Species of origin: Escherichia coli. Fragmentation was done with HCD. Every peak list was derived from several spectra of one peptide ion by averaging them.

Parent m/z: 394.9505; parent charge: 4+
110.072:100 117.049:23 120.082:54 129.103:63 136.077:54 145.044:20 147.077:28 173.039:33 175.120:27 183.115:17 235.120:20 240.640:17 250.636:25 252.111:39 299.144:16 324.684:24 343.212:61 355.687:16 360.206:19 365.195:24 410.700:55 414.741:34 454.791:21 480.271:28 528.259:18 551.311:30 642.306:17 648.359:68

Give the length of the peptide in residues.
It has 15 residues.

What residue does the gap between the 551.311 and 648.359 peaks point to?
The difference is 97.048, which corresponds to proline (P), residue mass 97.053.

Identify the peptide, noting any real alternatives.
#1 GGHIYNICAPAHPAR (prob. 0.99)

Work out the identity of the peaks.
m/z 110.072: H immonium
m/z 648.359: y6
m/z 343.212: y3
m/z 136.077: Y immonium
m/z 252.111: b3
m/z 551.311: y5
m/z 480.271: y4
m/z 175.120: y1
m/z 365.195: b4
m/z 324.684: y6 2+
m/z 235.120: HP internal
m/z 360.206: y7 2+
m/z 528.259: b5
m/z 642.306: b6
m/z 240.640: y4 2+

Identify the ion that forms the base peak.
The peak at m/z 110.072 is assigned to H immonium, which represents the immonium ion of histidine.